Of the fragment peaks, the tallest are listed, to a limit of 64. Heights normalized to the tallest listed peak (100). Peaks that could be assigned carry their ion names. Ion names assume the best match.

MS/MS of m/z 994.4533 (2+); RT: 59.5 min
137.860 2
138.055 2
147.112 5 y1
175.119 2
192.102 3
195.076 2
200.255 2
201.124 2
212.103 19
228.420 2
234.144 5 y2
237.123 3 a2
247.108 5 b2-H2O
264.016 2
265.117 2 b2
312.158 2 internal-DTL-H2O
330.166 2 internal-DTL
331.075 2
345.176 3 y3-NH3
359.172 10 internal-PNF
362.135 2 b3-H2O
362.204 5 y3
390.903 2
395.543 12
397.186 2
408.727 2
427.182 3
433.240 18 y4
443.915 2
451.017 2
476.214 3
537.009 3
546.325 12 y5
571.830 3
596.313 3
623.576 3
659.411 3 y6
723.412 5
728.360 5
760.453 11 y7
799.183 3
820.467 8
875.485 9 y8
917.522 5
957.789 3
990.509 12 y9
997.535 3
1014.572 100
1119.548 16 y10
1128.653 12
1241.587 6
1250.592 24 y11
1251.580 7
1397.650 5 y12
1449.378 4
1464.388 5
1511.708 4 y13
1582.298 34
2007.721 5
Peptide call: YTDPNFMEDDTLLAQSK (high, 99%)
Theoretical neutral mass: 1986.8881 Da
Precursor error: +2.0 ppm
Explained intensity: 36%
Bond coverage: 14 of 16
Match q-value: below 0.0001
Protein: Putative dynactin subunit 3 (Dynactin light chain p24) (A0A3Q0KML8)
Location: 68-84
Taxon: Schistosoma mansoni
Stretches of unproven order: Y1-T2, D3-P4
Further peaks fit a co-eluting peptide: SLSSGLSGGLLPPPPPPAVSR (2+), giving 175.119 = y1, 201.124 = b2, 723.412 = y7, 820.467 = y8, 917.522 = y9, 1014.572 = y10

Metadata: The sample is from Schistosoma mansoni. Experimental condition: material: esophageal fragment; time: adult, 45 days after mouse infection. Peptides were produced with trypsin as the protease.